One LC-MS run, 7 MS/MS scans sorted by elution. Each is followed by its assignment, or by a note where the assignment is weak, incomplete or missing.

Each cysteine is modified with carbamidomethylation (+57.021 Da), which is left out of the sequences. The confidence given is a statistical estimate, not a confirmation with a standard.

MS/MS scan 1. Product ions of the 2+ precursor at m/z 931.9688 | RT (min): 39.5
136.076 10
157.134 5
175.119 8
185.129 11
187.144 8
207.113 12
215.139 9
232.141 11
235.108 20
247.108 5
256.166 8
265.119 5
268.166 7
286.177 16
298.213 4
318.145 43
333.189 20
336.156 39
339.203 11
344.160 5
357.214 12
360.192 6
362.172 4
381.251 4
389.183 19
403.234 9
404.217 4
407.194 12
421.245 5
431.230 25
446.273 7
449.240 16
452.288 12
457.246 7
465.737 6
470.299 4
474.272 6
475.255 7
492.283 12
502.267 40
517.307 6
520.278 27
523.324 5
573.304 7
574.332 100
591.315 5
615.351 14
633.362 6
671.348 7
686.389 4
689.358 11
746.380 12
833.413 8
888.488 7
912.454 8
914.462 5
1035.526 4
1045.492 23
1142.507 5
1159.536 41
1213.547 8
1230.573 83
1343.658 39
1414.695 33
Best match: AYTIAIANDPSGN[Deamidated]GAITGR
Conf.: 99%
Modifications: deamidation on N13 | Error: +3.2 ppm | Matched intensity: 83% | Residues the ladder does not order: A1-Y2
Explained peaks:
136.076 10 imm(Y)
157.134 5 internal-IA-CO
175.119 8 y1
185.129 11 internal-IA
187.144 8 internal-TI-CO
207.113 12 a2
215.139 9 internal-TI
232.141 11 y2
235.108 20 b2
247.108 5 internal-YT-H2O
256.166 8 internal-AIA
265.119 5 internal-YT
268.166 7 internal-TIA-H2O
286.177 16 internal-TIA
298.213 4 internal-IAI
318.145 43 b3-H2O
333.189 20 y3
336.156 39 b3
339.203 11 unknown
344.160 5 unknown
357.214 12 unknown
360.192 6 unknown
362.172 4 unknown
381.251 4 unknown
389.183 19 unknown
403.234 9 unknown
404.217 4 unknown
407.194 12 unknown
421.245 5 a4
431.230 25 b4-H2O
446.273 7 y4
449.240 16 b4
452.288 12 unknown
457.246 7 unknown
465.737 6 y10 2+
470.299 4 unknown
474.272 6 unknown
475.255 7 unknown
492.283 12 a5
502.267 40 b5-H2O
517.307 6 y5
520.278 27 b5
523.324 5 unknown
573.304 7 unknown
574.332 100 y6
591.315 5 unknown
615.351 14 b6-H2O
633.362 6 b6
671.348 7 y7-H2O
686.389 4 b7-H2O
689.358 11 y7
746.380 12 y8
833.413 8 y9
888.488 7 unknown
912.454 8 y10-H2O
914.462 5 unknown
1035.526 4 unknown
1045.492 23 y11
1142.507 5 y12-NH3
1159.536 41 y12
1213.547 8 y13-NH3
1230.573 83 y13
1343.658 39 y14
1414.695 33 y15

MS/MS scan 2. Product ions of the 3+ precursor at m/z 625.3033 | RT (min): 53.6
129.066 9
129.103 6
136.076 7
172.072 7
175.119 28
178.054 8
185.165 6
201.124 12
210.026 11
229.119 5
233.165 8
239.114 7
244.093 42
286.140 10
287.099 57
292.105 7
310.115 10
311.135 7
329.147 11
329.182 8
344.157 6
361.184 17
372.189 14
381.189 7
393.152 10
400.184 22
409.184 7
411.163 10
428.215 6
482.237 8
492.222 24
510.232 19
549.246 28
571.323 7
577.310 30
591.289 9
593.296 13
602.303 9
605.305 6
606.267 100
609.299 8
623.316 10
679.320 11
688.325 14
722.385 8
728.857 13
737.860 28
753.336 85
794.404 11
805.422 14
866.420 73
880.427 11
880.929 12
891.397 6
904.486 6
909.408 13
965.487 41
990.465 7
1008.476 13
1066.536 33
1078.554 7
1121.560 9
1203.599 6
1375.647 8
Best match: [Carbamyl]-AGDIVGDHTVLFGGMGER
Conf.: 85%
Modifications: carbamylation on the N-terminus | Error: +4.9 ppm | Matched intensity: 73% | Residues the ladder does not order: G6-D7, G16-E17
Explained peaks:
129.066 9 unknown
129.103 6 unknown
136.076 7 unknown
172.072 7 b2
175.119 28 y1
178.054 8 unknown
185.165 6 unknown
201.124 12 internal-TV
210.026 11 unknown
229.119 5 internal-DI
233.165 8 unknown
239.114 7 internal-HT
244.093 42 unknown
286.140 10 internal-GDI
287.099 57 b3
292.105 7 unknown
310.115 10 internal-GDH
311.135 7 unknown
329.147 11 unknown
329.182 8 unknown
344.157 6 y3-NH3
361.184 17 y3
372.189 14 a4
381.189 7 unknown
393.152 10 unknown
400.184 22 b4
409.184 7 internal-VGDH
411.163 10 internal-GDHT
428.215 6 unknown
482.237 8 unknown
492.222 24 y4
510.232 19 unknown
549.246 28 y5
571.323 7 unknown
577.310 30 unknown
591.289 9 unknown
593.296 13 y11-H2O 2+
602.303 9 y11 2+
605.305 6 unknown
606.267 100 y6
609.299 8 unknown
623.316 10 unknown
679.320 11 y13-H2O 2+
688.325 14 y13 2+
722.385 8 unknown
728.857 13 y14-H2O 2+
737.860 28 y14 2+
753.336 85 y7
794.404 11 y15 2+
805.422 14 unknown
866.420 73 y8
880.427 11 y17 2+
880.929 12 y17 2+ iso1
891.397 6 b9-H2O
904.486 6 unknown
909.408 13 b9
965.487 41 y9
990.465 7 b10-H2O
1008.476 13 b10
1066.536 33 y10
1078.554 7 unknown
1121.560 9 b11
1203.599 6 y11
1375.647 8 y13

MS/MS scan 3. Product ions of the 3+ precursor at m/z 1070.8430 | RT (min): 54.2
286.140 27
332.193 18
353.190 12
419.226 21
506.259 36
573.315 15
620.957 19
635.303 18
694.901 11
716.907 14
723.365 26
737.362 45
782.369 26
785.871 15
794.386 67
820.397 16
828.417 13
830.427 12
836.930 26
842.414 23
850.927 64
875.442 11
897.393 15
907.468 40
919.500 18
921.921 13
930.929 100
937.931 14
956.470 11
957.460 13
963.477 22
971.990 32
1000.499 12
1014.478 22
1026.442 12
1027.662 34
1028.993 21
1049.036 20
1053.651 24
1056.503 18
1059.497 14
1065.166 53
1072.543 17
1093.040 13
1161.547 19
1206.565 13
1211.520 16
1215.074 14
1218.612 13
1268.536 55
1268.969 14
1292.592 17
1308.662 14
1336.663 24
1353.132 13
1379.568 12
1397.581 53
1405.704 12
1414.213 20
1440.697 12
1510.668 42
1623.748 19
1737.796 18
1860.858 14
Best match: MRLEK[Carbamyl]EIETYHNLLEGGQEDFESSGAGK
Conf.: 85%
Modifications: carbamylation on K5 | Error: +4.2 ppm | Matched intensity: 58% | Residues the ladder does not order: M1-E6, I7-E8, T9-Y10, G17-Q18, G25-K28
Explained peaks:
286.140 27 unknown
332.193 18 y4
353.190 12 unknown
419.226 21 y5
506.259 36 y6
573.315 15 unknown
620.957 19 unknown
635.303 18 y7
694.901 11 unknown
716.907 14 unknown
723.365 26 unknown
737.362 45 b11 2+
782.369 26 y8
785.871 15 b12-NH3 2+
794.386 67 b12 2+
820.397 16 unknown
828.417 13 unknown
830.427 12 b6
836.930 26 unknown
842.414 23 b13-NH3 2+
850.927 64 b13 2+
875.442 11 unknown
897.393 15 y9
907.468 40 b14 2+
919.500 18 unknown
921.921 13 unknown
930.929 100 unknown
937.931 14 y18 2+
956.470 11 unknown
957.460 13 unknown
963.477 22 b15-NH3 2+
971.990 32 b15 2+
1000.499 12 b16 2+
1014.478 22 unknown
1026.442 12 y10
1027.662 34 unknown
1028.993 21 unknown
1049.036 20 unknown
1053.651 24 unknown
1056.503 18 unknown
1059.497 14 unknown
1065.166 53 parent-NH3 3+
1072.543 17 b8
1093.040 13 b18 2+
1161.547 19 unknown
1206.565 13 b20-NH3 2+
1211.520 16 y12
1215.074 14 b20 2+
1218.612 13 unknown
1268.536 55 y13
1268.969 14 unknown
1292.592 17 unknown
1308.662 14 a10
1336.663 24 b10
1353.132 13 b22 2+
1379.568 12 y14-H2O
1397.581 53 y14
1405.704 12 unknown
1414.213 20 unknown
1440.697 12 unknown
1510.668 42 y15
1623.748 19 y16
1737.796 18 y17
1860.858 14 unknown

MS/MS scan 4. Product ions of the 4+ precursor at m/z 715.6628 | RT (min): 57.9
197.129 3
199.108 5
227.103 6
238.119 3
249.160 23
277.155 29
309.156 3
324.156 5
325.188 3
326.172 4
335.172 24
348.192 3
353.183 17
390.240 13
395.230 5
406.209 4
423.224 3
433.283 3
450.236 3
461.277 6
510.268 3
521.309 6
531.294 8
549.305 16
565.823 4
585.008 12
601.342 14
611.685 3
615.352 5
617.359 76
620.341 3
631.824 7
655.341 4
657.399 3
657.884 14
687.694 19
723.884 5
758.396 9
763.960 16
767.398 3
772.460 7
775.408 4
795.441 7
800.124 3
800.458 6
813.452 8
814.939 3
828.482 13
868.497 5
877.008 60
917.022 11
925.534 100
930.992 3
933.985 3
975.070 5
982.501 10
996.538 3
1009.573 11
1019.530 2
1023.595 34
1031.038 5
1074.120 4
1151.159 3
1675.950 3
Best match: YLLAPGPTPVPPEVLLAMARPIIHHR isolated at M+1
Conf.: 99%
Modifications: none | Matched intensity: 79% | Residues the ladder does not order: Y1-L2, V14-L15, M18-R20, P21-R26
Explained peaks:
197.129 3 internal-PV
199.108 5 internal-PT
227.103 6 internal-PE
238.119 3 unknown
249.160 23 a2
277.155 29 b2
309.156 3 unknown
324.156 5 internal-PPE
325.188 3 unknown
326.172 4 internal-PEV
335.172 24 unknown
348.192 3 unknown
353.183 17 internal-PGPT
390.240 13 b3
395.230 5 internal-PTPV
406.209 4 unknown
423.224 3 internal-VPPE
433.283 3 a4
450.236 3 internal-PGPTP
461.277 6 b4
510.268 3 unknown
521.309 6 unknown
531.294 8 unknown
549.305 16 internal-PGPTPV
565.823 4 y9 2+
585.008 12 y15 3+
601.342 14 y10 2+
611.685 3 unknown
615.352 5 b6
617.359 76 y16 3+
620.341 3 unknown
631.824 7 unknown
655.341 4 unknown
657.399 3 unknown
657.884 14 y11 2+
687.694 19 unknown
723.884 5 unknown
758.396 9 unknown
763.960 16 y13 2+
767.398 3 unknown
772.460 7 y6
775.408 4 unknown
795.441 7 b8-H2O
800.124 3 y22 3+
800.458 6 y22 3+ iso1
813.452 8 b8
814.939 3 unknown
828.482 13 y14 2+
868.497 5 y15-NH3 2+
877.008 60 y15 2+
917.022 11 y16-NH3 2+
925.534 100 y16 2+
930.992 3 unknown
933.985 3 unknown
975.070 5 y17 2+
982.501 10 unknown
996.538 3 unknown
1009.573 11 b10
1019.530 2 unknown
1023.595 34 y18 2+
1031.038 5 unknown
1074.120 4 y19 2+
1151.159 3 y21 2+
1675.950 3 unknown

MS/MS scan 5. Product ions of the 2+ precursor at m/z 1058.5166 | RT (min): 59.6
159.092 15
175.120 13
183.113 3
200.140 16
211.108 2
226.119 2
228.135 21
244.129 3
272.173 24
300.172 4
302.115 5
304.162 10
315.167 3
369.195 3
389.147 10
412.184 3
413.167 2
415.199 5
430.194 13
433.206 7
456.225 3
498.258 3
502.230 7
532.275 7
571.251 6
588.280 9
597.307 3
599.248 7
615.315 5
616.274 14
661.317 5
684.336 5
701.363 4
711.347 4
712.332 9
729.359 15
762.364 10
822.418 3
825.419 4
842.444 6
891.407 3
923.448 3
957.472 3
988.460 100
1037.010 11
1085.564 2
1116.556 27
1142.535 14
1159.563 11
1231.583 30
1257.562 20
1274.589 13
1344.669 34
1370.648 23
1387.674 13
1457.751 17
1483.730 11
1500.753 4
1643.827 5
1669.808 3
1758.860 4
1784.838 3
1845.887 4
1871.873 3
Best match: NLSDWLLDK[Carbamyl]PETEVEER
Conf.: 90%
Modifications: carbamylation on K9 | Error: +3.1 ppm | Matched intensity: 69% | Residues the ladder does not order: N1-L2
Explained peaks:
159.092 15 imm(W)
175.120 13 y1
183.113 3 unknown
200.140 16 a2
211.108 2 b2-NH3
226.119 2 unknown
228.135 21 b2
244.129 3 unknown
272.173 24 unknown
300.172 4 internal-WL
302.115 5 internal-DW
304.162 10 y2
315.167 3 b3
369.195 3 unknown
389.147 10 internal-SDW
412.184 3 b4-H2O
413.167 2 b4-NH3
415.199 5 y3-H2O
430.194 13 b4
433.206 7 y3
456.225 3 unknown
498.258 3 unknown
502.230 7 internal-LSDW
532.275 7 y4
571.251 6 unknown
588.280 9 a5
597.307 3 unknown
599.248 7 b5-NH3
615.315 5 unknown
616.274 14 b5
661.317 5 y5
684.336 5 unknown
701.363 4 a6
711.347 4 b6-H2O
712.332 9 b6-NH3
729.359 15 b6
762.364 10 y6
822.418 3 unknown
825.419 4 b7-NH3
842.444 6 b7
891.407 3 y7
923.448 3 unknown
957.472 3 b8
988.460 100 y8
1037.010 11 unknown
1085.564 2 unknown
1116.556 27 unknown
1142.535 14 y9-NH3
1159.563 11 y9
1231.583 30 unknown
1257.562 20 y10-NH3
1274.589 13 y10
1344.669 34 unknown
1370.648 23 y11-NH3
1387.674 13 y11
1457.751 17 unknown
1483.730 11 y12-NH3
1500.753 4 y12
1643.827 5 unknown
1669.808 3 y13-NH3
1758.860 4 unknown
1784.838 3 y14-NH3
1845.887 4 unknown
1871.873 3 y15-NH3

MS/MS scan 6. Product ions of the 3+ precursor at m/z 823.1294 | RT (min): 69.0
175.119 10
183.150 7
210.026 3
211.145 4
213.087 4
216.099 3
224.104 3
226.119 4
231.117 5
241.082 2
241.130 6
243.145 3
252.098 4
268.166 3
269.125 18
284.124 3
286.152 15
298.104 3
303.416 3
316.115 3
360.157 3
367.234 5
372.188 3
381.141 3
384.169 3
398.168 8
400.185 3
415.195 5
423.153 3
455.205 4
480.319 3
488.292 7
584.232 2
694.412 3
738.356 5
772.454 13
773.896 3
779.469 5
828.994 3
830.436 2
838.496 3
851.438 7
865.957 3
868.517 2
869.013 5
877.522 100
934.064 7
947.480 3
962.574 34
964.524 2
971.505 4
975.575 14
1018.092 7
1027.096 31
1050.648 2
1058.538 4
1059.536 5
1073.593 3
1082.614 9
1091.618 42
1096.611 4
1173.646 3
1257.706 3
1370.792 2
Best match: NK[Carbamyl]EEGLPIGVIAIDSIFSPIRR
Conf.: 40%
Explained peaks:
175.119 10 y1
183.150 7 internal-LP-CO
210.026 3 unknown
211.145 4 internal-LP
213.087 4 unknown
216.099 3 unknown
224.104 3 unknown
226.119 4 unknown
231.117 5 unknown
241.082 2 unknown
241.130 6 unknown
243.145 3 unknown
252.098 4 unknown
268.166 3 internal-GLP
269.125 18 b2-NH3
284.124 3 unknown
286.152 15 b2
298.104 3 internal-EEG-H2O
303.416 3 unknown
316.115 3 internal-EEG
360.157 3 unknown
367.234 5 internal-PIGV
372.188 3 unknown
381.141 3 unknown
384.169 3 unknown
398.168 8 b3-NH3
400.185 3 unknown
415.195 5 b3
423.153 3 unknown
455.205 4 unknown
480.319 3 internal-PIGVI
488.292 7 y8 2+
584.232 2 b5-NH3
694.412 3 y12 2+
738.356 5 unknown
772.454 13 y14 2+
773.896 3 unknown
779.469 5 unknown
828.994 3 y15 2+
830.436 2 unknown
838.496 3 unknown
851.438 7 unknown
865.957 3 unknown
868.517 2 y16-H2O 2+
869.013 5 y16-NH3 2+
877.522 100 y16 2+
934.064 7 y17 2+
947.480 3 unknown
962.574 34 y18 2+
964.524 2 unknown
971.505 4 unknown
975.575 14 y8
1018.092 7 y19-H2O 2+
1027.096 31 y19 2+
1050.648 2 unknown
1058.538 4 unknown
1059.536 5 unknown
1073.593 3 unknown
1082.614 9 y20-H2O 2+
1091.618 42 y20 2+
1096.611 4 unknown
1173.646 3 unknown
1257.706 3 y11-NH3
1370.792 2 y12-NH3

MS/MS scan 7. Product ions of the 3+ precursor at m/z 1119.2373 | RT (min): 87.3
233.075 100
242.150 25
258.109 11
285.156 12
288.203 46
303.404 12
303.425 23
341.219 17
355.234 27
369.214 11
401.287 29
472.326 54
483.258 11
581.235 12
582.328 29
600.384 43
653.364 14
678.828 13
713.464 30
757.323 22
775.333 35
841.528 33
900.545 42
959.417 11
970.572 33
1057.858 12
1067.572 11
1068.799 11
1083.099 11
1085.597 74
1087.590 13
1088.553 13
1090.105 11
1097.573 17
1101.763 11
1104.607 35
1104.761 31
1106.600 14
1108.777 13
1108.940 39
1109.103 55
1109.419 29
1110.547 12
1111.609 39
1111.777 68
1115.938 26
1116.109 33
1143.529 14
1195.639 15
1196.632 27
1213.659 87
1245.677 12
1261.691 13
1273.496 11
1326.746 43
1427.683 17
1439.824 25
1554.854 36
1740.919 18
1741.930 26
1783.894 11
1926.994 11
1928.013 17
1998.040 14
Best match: MAEGSADLPSLANVAWWDLLQDEQLQALIR isolated at M+2
Conf.: 99%
Modifications: none | Matched intensity: 55% | Residues the ladder does not order: M1-L8, P9-S10, L11-A12, N13-V14, I29-R30
Explained peaks:
233.075 100 unknown
242.150 25 internal-LQ
258.109 11 internal-EQ
285.156 12 internal-ANV
288.203 46 y2
303.404 12 unknown
303.425 23 unknown
341.219 17 unknown
355.234 27 internal-LLQ
369.214 11 internal-PSLA
401.287 29 y3
472.326 54 y4
483.258 11 internal-PSLAN
581.235 12 unknown
582.328 29 internal-PSLANV
600.384 43 y5
653.364 14 unknown
678.828 13 unknown
713.464 30 y6
757.323 22 b8-H2O
775.333 35 b8
841.528 33 y7
900.545 42 unknown
959.417 11 b10
970.572 33 y8
1057.858 12 unknown
1067.572 11 y9-H2O
1068.799 11 unknown
1083.099 11 unknown
1085.597 74 y9
1087.590 13 unknown
1088.553 13 unknown
1090.105 11 unknown
1097.573 17 y18-NH3 2+
1101.763 11 unknown
1104.607 35 unknown
1104.761 31 unknown
1106.600 14 unknown
1108.777 13 unknown
1108.940 39 unknown
1109.103 55 unknown
1109.419 29 unknown
1110.547 12 unknown
1111.609 39 unknown
1111.777 68 unknown
1115.938 26 unknown
1116.109 33 unknown
1143.529 14 b12
1195.639 15 y10-H2O
1196.632 27 y10-NH3
1213.659 87 y10
1245.677 12 unknown
1261.691 13 unknown
1273.496 11 unknown
1326.746 43 y11
1427.683 17 b15
1439.824 25 y12
1554.854 36 y13
1740.919 18 y14
1741.930 26 y14 iso1
1783.894 11 unknown
1926.994 11 y15
1928.013 17 y15 iso1
1998.040 14 y16

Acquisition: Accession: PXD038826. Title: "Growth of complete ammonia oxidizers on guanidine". Material from Candidatus Nitrospira inopinata was analysed. The protease here was trypsin. Acquisition: HCD on Q Exactive HF.